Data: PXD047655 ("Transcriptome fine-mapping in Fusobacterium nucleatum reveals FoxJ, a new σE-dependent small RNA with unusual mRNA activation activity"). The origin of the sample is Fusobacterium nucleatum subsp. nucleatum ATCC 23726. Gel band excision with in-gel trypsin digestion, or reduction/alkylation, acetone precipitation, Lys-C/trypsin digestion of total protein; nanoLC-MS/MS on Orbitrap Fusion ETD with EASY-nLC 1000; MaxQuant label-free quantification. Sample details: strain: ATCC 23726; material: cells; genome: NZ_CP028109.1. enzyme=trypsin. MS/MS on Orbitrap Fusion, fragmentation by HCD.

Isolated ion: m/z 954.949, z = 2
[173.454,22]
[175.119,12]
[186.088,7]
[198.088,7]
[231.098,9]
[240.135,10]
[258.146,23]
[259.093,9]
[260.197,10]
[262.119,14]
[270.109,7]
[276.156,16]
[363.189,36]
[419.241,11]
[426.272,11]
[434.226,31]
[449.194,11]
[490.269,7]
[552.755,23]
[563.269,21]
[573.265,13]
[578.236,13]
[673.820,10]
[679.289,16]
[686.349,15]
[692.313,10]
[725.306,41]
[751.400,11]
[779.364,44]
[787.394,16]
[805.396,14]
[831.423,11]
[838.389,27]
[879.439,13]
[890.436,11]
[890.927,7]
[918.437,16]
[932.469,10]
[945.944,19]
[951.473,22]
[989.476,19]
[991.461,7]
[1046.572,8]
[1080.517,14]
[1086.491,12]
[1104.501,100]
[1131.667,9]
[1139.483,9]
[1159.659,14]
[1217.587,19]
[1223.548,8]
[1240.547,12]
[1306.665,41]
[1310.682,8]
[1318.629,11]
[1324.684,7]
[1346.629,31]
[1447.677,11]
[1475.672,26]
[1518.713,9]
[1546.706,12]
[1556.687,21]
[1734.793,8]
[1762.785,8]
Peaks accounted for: 276.16 [y2], 363.19 [y3], 434.23 [y4], 563.27 [y5], 692.31 [y6], 805.40 [y7], 991.46 [y9], 1223.55 [y11], 573.27 [b5], 686.35 [b6], 787.39 [b7], 918.44 [b8], 989.48 [b9], 1104.50 [b10], 552.76 [b10++], 1217.59 [b11], 1346.63 [b12], 673.82 [b12++], 1475.67 [b13], 1546.71 [b14], 1762.79 [b16], 258.15 [y2-H2O], 1318.63 [y12-H2O], 1447.68 [y13-H2O], 1086.49 [b10-H2O], 890.44 [a8], 1518.71 [a14], 1734.79 [a16], 945.94 [precursor-H2O++], 231.10 [int. TE], 259.09 [int. EE]
Candidate: EGRTEITMADLEEASEK (prob. 99%)
Mods: none; Formula: C77H129N21O33S; Theoretical neutral mass: 1907.8782 Da; Matched intensity: 54%; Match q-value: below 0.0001; From protein: ATP-dependent zinc metalloprotease FtsH (hflB, D5RDE4); Location: 495-511; Taxon: Fusobacterium nucleatum; Precursor neutral mass: 1907.883 Da; Residues the ladder does not order: E1-E5